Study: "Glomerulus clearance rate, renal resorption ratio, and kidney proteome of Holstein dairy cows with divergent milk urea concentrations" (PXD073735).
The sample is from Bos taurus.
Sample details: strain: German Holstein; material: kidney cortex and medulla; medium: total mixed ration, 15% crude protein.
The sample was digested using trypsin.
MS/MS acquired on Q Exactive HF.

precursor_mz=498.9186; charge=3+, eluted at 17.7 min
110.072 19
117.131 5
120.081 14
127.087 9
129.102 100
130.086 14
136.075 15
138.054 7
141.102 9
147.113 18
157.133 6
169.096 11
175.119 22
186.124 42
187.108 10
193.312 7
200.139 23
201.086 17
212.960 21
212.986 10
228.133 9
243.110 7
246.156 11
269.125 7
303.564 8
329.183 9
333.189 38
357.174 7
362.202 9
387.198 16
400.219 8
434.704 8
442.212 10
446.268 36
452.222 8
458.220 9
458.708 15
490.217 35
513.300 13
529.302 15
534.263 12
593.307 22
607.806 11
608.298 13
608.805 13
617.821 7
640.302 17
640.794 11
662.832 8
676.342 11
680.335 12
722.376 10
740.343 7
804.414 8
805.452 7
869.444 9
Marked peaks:
y(1)	175.119
y(2)	246.156
y(3)	333.189
y(4)	446.268
y(5)	593.307
y(6)	740.343
y(7)²⁺	434.704
b(2)	200.139
b(3)	329.183
b(4)	400.219
b(5)	513.300
y(6)-CH4SO	676.342
Proposed peptide: AKEAINQM[+15.9949]M[+15.9949]LSAR (confidence 0.99)
Modified residues: oxidation on M8 and oxidation on M9; Error: +0.6 ppm; Matched intensity: 25%; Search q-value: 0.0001; Organism: Bos taurus; Measured neutral mass: 1493.734 Da; Residues whose order the peaks leave open: A1-K2